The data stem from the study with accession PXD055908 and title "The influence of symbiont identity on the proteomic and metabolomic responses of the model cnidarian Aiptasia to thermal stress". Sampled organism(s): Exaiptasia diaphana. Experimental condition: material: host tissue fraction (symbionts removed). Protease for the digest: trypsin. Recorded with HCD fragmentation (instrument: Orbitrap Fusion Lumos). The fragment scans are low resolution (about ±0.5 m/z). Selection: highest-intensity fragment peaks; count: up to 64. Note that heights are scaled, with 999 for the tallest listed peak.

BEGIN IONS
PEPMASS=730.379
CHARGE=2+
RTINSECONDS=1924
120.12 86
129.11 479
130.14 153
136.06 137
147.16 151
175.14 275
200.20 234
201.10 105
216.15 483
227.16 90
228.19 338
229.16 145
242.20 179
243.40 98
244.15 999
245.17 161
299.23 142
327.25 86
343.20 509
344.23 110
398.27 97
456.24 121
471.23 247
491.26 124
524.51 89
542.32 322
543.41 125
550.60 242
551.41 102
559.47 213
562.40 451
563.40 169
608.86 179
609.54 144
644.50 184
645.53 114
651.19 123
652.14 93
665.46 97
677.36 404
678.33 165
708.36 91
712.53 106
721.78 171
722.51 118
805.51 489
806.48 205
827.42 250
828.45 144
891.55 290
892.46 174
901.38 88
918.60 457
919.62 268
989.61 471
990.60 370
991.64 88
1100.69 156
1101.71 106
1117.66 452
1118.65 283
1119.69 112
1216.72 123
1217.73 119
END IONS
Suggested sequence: [+57.0215]-DAVQALKDAGTSAR
Certainty: 80%
Lower-ranked matches: D[+57.0215]AVQALKDAGTSAR, 10%
Localization is not certain.
Species: Exaiptasia diaphana
Marked peaks under the best match:
- y1, 175.14
- a2, 216.15
- y2-H2O, 228.19
- b2, 244.15
- b3, 343.20
- b4, 471.23
- y5, 491.26
- b5, 542.32
- b5 13C, 543.41
- y11++, 559.47
- y6, 562.40
- y6 13C, 563.40
- y12++, 608.86
- y13++, 644.50
- y7, 677.36
- y7 13C, 678.33
- y8, 805.51
- y8 13C, 806.48
- y9, 918.60
- y9 13C, 919.62
- y10, 989.61
- y10 13C, 990.60
- y11, 1117.66
- y11 13C, 1118.65
- y12, 1216.72